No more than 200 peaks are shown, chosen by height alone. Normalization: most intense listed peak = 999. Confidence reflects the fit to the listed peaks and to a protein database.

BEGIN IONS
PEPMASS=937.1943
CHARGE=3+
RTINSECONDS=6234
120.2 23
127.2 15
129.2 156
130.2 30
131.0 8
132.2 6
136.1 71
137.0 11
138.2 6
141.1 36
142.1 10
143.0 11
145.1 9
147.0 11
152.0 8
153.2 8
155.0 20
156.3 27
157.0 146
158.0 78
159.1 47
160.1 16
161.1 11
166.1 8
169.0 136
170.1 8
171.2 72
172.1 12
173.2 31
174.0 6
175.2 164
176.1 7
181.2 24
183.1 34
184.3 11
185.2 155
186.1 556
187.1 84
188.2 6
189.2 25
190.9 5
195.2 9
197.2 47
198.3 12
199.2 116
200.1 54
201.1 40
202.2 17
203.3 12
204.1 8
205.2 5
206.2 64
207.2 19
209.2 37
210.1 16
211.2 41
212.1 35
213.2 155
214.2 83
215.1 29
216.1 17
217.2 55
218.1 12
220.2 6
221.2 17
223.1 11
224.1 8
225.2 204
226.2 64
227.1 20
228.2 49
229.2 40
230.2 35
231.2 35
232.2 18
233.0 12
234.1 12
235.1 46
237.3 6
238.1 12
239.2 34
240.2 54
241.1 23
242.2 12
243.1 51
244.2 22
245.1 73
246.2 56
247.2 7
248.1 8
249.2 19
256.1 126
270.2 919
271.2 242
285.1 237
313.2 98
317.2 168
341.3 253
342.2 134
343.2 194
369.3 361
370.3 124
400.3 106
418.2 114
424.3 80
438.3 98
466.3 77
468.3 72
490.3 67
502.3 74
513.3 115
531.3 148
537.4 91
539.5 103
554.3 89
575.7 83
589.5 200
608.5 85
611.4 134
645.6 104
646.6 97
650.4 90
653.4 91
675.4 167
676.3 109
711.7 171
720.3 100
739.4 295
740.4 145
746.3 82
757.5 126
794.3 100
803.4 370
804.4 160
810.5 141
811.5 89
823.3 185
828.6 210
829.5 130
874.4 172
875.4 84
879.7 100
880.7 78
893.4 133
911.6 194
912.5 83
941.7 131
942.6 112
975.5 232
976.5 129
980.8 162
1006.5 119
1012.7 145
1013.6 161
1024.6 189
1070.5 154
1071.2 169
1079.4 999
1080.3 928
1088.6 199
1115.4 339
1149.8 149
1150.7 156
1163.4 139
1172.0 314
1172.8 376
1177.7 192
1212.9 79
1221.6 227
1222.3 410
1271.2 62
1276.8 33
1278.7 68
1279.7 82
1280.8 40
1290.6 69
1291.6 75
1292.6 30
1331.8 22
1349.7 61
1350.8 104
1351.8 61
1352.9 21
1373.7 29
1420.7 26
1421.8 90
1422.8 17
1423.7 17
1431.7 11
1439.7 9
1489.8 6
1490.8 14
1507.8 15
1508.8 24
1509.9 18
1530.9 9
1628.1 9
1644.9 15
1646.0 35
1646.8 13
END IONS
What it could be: {"GVLVVNAPTSNIHSAAEHAIALLLATAR": "confident, 99%"}
Modifications: none; Chemical formula: C124H209N37O37; Theoretical neutral mass: 2808.5610 Da; Error: +0.0 ppm; Share of listed intensity explained: 34%; Bond coverage: 17 of 27; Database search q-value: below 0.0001; Taxon: Mycolicibacterium smegmatis; Precursor neutral mass: 2808.561 Da
Assignments: 175.2 (y1+), 418.2 (y4+), 531.3 (y5+), 757.5 (y7+), 828.6 (y8+), 941.7 (y9+), 1012.7 (y10+), 1149.8 (y11+), 575.7 (y11++), 1278.7 (y12+), 1349.7 (y13+), 1420.7 (y14+), 823.3 (y16++), 879.7 (y17++), 1079.4 (y21++), 1172.0 (y23++), 1221.6 (y24++), 270.2 (b3+), 369.3 (b4+), 468.3 (b5+), 653.4 (b7+), 228.2 (y2-H2O+), 400.3 (y4-H2O+), 513.3 (y5-H2O+), 739.4 (y7-H2O+), 810.5 (y8-H2O+), 1331.8 (y13-H2O+), 129.2 (a2+), 341.3 (a4+), 1024.6 (a11+), 157.0 (b2+ or y1-H2O+), 370.3 (b4+ iso1), 740.4 (y7-H2O+ iso1), 811.5 (y8-H2O+ iso1), 829.5 (y8+ iso1)

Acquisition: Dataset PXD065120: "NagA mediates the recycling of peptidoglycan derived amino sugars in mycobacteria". The biological material was derived from Mycolicibacterium smegmatis. The peptides come from proteins digested with trypsin. Instrument | Orbitrap Fusion. Fragments were measured at unit resolution, so match them within 0.5 m/z.